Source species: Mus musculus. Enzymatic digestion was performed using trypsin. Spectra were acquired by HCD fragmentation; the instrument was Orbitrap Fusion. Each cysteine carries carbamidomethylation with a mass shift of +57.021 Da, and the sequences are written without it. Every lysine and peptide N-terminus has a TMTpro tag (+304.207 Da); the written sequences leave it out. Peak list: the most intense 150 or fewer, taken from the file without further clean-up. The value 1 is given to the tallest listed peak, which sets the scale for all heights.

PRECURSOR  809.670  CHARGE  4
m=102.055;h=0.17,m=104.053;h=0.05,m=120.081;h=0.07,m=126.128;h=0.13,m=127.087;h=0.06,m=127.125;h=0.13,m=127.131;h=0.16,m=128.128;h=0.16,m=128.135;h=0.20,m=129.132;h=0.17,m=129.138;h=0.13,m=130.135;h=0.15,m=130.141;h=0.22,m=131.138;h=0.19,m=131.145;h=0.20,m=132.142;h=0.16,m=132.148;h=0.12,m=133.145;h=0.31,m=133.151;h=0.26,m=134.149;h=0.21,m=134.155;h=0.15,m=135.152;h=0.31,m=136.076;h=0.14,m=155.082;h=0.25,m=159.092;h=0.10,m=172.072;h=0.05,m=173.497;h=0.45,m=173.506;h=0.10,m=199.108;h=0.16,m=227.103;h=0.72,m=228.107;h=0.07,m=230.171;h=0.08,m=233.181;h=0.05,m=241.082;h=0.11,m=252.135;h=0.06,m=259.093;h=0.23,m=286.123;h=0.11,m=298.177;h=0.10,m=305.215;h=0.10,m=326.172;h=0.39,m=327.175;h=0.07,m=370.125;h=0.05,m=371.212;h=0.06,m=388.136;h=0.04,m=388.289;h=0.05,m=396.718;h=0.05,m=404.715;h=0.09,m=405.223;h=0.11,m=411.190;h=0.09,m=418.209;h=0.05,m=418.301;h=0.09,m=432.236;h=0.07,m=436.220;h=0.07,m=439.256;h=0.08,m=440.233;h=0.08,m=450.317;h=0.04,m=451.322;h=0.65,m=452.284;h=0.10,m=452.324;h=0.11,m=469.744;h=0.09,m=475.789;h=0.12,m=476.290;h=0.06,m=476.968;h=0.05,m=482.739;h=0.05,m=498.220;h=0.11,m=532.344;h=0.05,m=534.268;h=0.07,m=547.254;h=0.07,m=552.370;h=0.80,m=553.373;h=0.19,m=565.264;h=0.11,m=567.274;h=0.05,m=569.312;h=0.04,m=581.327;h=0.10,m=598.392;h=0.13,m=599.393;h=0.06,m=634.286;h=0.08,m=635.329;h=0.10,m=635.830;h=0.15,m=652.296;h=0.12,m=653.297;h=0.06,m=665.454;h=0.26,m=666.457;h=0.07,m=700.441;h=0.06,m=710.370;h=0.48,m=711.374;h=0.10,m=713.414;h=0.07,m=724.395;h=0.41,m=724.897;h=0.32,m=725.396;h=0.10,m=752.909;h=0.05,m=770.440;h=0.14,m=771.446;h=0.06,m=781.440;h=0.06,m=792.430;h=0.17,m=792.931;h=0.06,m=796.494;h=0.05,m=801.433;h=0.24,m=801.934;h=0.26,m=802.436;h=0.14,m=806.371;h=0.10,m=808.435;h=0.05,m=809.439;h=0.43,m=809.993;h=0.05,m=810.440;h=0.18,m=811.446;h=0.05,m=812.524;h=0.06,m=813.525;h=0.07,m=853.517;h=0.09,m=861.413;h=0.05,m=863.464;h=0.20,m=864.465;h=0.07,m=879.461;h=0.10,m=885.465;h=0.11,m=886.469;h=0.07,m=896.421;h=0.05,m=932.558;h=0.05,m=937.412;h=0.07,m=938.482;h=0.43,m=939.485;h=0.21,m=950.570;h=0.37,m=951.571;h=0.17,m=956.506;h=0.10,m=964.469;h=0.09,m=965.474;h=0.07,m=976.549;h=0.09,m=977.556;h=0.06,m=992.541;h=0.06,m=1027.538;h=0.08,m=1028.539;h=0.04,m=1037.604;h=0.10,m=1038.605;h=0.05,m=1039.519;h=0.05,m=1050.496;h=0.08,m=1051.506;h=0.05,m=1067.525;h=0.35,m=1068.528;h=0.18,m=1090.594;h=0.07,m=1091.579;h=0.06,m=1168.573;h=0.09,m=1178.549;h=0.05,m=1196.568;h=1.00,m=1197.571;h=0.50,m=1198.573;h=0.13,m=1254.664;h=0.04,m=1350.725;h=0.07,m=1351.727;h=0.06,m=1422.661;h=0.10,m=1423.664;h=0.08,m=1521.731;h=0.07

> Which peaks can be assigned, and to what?
  451.32 y(1)
  552.37 y(2)
  665.45 y(3)
  796.49 y(4)
  853.52 y(5)
  950.57 y(6)
  475.79 y(6)++
  1037.60 y(7)
  1350.73 y(10)
  724.40 y(11)++
  752.91 y(12)++
  801.43 y(13)++
  452.28 b(1)
  581.33 b(2)
  710.37 b(3)
  938.48 b(5)
  1067.53 b(6)
  1196.57 b(7)
  1422.66 b(9)
  1521.73 b(10)
  932.56 y(6)-H2O
  792.43 y(13)-H2O++
  1178.55 b(7)-H2O
  1168.57 a(7)
  127.09 int(PG-CO)
  155.08 int(PG)
  199.11 int(EP-CO)
  227.10 int(EP)
  241.08 int(EE-H2O)
  252.14 int(PGP)
  259.09 int(EE)
  286.12 int(PGM)
  326.17 int(PEV)
  370.13 int(EEE-H2O)
  388.14 int(EEE)
  411.19 int(PPSE)
  436.22 int(PGPPS)
  439.26 int(PEVI)
  498.22 int(PPSES)
  565.26 int(PGPPSE)
  102.06 Imm-E
  104.05 Imm-M
  120.08 Imm-F
  305.22 whole tag
  126.13 tag reporter
  127.13 tag reporter
  127.13 tag reporter
  128.13 tag reporter
  128.14 tag reporter
  129.13 tag reporter
  129.14 tag reporter
  130.14 tag reporter
  130.14 tag reporter
  131.14 tag reporter
  131.15 tag reporter
  132.14 tag reporter
  132.15 tag reporter
  133.15 tag reporter
  133.15 tag reporter
  134.15 tag reporter
  134.16 tag reporter
  135.15 tag reporter
  228.11 int(EP) iso1
  327.18 int(PEV) iso1
  452.32 y(1) iso1
  476.29 y(6)++ iso1
  553.37 y(2) iso1
  666.46 y(3) iso1
  711.37 b(3) iso1
  724.90 y(11)++ iso1
  725.40 y(11)++ iso2
  792.93 y(13)-H2O++ iso1
  801.93 y(13)++ iso1
  802.44 y(13)++ iso2
  939.49 b(5) iso1
  951.57 y(6) iso1
  1038.61 y(7) iso1
  1068.53 b(6) iso1
  1197.57 b(7) iso1
  1198.57 b(7) iso2
  1351.73 y(10) iso1
  1423.66 b(9) iso1

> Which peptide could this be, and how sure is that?
  FEEVEEEPEVIPGPPSESPGMLTK (high, 99%)
Probably co-isolated: LNMEAINYM[Oxidation]AADGDFK (3+, m/z 809.74): b(2) 532.34, y(2) 598.39, y(3) 713.41, y(4) 770.44, b(5) 863.46, y(5) 885.47, y(6) 956.51, b(6) 976.55, y(7) 1027.54, b(7) 1090.59